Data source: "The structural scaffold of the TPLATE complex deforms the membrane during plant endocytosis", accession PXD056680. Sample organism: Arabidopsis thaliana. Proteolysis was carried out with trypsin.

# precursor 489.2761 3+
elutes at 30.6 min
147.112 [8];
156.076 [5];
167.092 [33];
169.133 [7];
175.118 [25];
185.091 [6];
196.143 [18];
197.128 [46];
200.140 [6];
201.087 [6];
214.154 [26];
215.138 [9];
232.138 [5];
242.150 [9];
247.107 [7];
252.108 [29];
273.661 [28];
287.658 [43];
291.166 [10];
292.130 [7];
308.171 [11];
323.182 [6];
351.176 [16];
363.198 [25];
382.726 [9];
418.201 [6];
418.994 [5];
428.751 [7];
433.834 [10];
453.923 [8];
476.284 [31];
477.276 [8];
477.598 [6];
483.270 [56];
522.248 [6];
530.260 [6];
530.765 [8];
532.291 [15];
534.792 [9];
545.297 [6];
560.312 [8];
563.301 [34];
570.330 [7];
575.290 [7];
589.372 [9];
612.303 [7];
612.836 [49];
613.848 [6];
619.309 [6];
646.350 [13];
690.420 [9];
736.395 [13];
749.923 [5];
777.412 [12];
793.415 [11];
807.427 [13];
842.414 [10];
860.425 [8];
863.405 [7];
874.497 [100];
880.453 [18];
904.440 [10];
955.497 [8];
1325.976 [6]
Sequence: QIVGH[+57.0215]PSTILTSR (probable)
PTMs: carbamidomethylation on H5
Calculated monoisotopic mass: 1464.8049 Da
Intensity explained: 59%
Cleavages seen: 9 of 12
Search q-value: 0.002
From protein: Carbon catabolite repressor protein 4 homolog 2 (CCR4-2, Q9M2F8)
Residues: 203-215
Precursor neutral mass: 1464.806 Da
Residues the ladder does not order: Q1-I2, P6-S7, T11-S12
Peak labels:
147.112 [8] (?);
156.076 [5] (?);
167.092 [33] (?);
169.133 [7] (?);
175.118 [25] (y1);
185.091 [6] (internal PS);
196.143 [18] (?);
197.128 [46] (internal TI-H2O);
200.140 [6] (?);
201.087 [6] (?);
214.154 [26] (a2);
215.138 [9] (internal TI);
232.138 [5] (?);
242.150 [9] (b2);
247.107 [7] (?);
252.108 [29] (internal GH[+57.0215]);
273.661 [28] (?);
287.658 [43] (b5-H2O++);
291.166 [10] (?);
292.130 [7] (?);
308.171 [11] (?);
323.182 [6] (?);
351.176 [16] (internal VGH[+57.0215]);
363.198 [25] (y3);
382.726 [9] (?);
418.201 [6] (?);
418.994 [5] (?);
428.751 [7] (y8-H2O++);
433.834 [10] (?);
453.923 [8] (?);
476.284 [31] (y4);
477.276 [8] (?);
477.598 [6] (?);
483.270 [56] (parent-H2O+++);
522.248 [6] (?);
530.260 [6] (?);
530.765 [8] (?);
532.291 [15] (?);
534.792 [9] (y9++);
545.297 [6] (?);
560.312 [8] (?);
563.301 [34] (y10++);
570.330 [7] (?);
575.290 [7] (b5-NH3);
589.372 [9] (y5);
612.303 [7] (?);
612.836 [49] (y11++);
613.848 [6] (?);
619.309 [6] (?);
646.350 [13] (b12++);
690.420 [9] (y6);
736.395 [13] (?);
749.923 [5] (?);
777.412 [12] (?);
793.415 [11] (?);
807.427 [13] (?);
842.414 [10] (?);
860.425 [8] (b8-NH3);
863.405 [7] (?);
874.497 [100] (y8);
880.453 [18] (?);
904.440 [10] (?);
955.497 [8] (?);
1325.976 [6] (?)